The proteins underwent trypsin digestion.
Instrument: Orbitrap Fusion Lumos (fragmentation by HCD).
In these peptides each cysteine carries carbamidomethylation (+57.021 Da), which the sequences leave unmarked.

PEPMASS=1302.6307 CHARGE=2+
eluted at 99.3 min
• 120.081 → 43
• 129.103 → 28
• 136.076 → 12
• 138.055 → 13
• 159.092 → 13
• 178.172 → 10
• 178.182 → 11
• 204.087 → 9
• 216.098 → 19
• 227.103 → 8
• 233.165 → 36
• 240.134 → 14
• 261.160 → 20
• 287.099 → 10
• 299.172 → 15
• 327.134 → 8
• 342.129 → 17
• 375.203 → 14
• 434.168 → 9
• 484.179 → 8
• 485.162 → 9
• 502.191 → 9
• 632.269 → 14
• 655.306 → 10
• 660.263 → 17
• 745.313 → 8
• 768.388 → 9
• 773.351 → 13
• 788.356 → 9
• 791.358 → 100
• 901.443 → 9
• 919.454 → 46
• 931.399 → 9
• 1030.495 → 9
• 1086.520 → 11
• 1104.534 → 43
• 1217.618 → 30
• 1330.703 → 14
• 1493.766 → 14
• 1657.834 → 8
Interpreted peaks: 791.358 y8; 919.454 y9; 1104.534 y11; 1217.618 y12; 1330.703 y13; 1493.766 y14; 261.160 b2; 375.203 b3; 773.351 y8-H2O; 901.443 y9-H2O; 1030.495 y10-NH3; 1086.520 y11-H2O; 745.313 b7-NH3; 931.399 b8-NH3; 233.165 a2; 216.098 int. NT; 227.103 int. PE; 287.099 int. NGD; 299.172 int. LGQ; 327.134 int. YY; 342.129 int. PED; 120.081 immonium F; 136.076 immonium Y; 159.092 immonium W
Ranking:
  FLNTNGDWYYILGQKPEDGGGFL - 0.90
Modified residues: none; Chemical formula: C122H170N28O36; Precursor error: +5.2 ppm; Share of listed intensity explained: 74%; Bond coverage: 8 of 22; Measured neutral mass: 2603.247 Da; Order taken from the database: F1-L2, T4-Y9, G13-Q14, P16-L23